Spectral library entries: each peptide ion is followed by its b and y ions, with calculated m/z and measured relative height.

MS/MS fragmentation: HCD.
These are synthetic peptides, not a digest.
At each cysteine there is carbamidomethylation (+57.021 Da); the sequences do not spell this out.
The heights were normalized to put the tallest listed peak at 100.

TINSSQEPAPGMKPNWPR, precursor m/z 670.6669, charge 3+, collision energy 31
(175.119 13) <y1>
(215.139 51) <b2>
(329.182 11) <b3>
(541.782 100) <y9++>
(625.827 88) <y11++>
(669.347 52) <y5>
(690.348 13) <y12++>
(754.377 12) <y13++>
(797.442 10) <y6>
(797.893 17) <y14++>
(841.409 33) <y15++>
(898.431 72) <y16++>
(985.504 10) <y8>
(1082.556 56) <y9>
(1153.594 14) <y10>
(1250.646 63) <y11>

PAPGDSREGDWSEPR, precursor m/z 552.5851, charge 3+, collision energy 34
(169.097 19) <b2>
(175.119 4) <y1>
(272.172 40) <y2>
(401.214 1) <y3>
(438.198 1) <b5>
(488.246 4) <y4>
(566.263 1) <y9++>
(609.779 46) <y10++>
(667.292 7) <y11++>
(674.326 19) <y5>
(695.803 31) <y12++>
(744.329 100) <y13++>
(779.848 19) <y14++>
(789.353 1) <y6>
(846.374 2) <y7>
(975.417 2) <y8>

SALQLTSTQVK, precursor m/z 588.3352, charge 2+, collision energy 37
(147.113 75) <y1>
(159.076 67) <b2>
(246.181 27) <y2>
(272.160 44) <b3>
(374.240 20) <y3>
(475.287 30) <y4>
(562.320 43) <y5>
(663.367 100) <y6>
(776.451 86) <y7>
(904.510 28) <y8>
(1017.594 16) <y9>

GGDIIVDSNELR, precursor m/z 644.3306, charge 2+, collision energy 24
(175.119 6) <y1>
(230.077 16) <b3>
(288.203 7) <y2>
(343.161 52) <b4>
(417.246 4) <y3>
(456.245 34) <b5>
(473.254 4) <y8++>
(529.796 4) <y9++>
(531.289 6) <y4>
(555.314 11) <b6>
(618.321 28) <y5>
(670.341 3) <b7>
(733.348 49) <y6>
(832.416 100) <y7>
(945.500 64) <y8>

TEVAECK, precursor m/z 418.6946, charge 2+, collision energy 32
(147.113 50) <y1>
(231.098 92) <b2>
(307.143 93) <y2>
(507.223 79) <y4>
(606.292 100) <y5>

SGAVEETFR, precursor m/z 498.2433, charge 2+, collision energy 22
(145.061 15) <b2>
(175.119 3) <y1>
(216.098 49) <b3>
(315.166 26) <b4>
(322.187 4) <y2>
(341.164 2) <y5++>
(390.698 14) <y6++>
(423.235 10) <y3>
(426.217 13) <y7++>
(444.209 7) <b5>
(454.727 3) <y8++>
(552.278 27) <y4>
(573.251 2) <b6>
(674.299 1) <b7>
(681.320 100) <y5>
(780.389 39) <y6>
(821.368 1) <b8>
(851.426 9) <y7>
(908.447 3) <y8>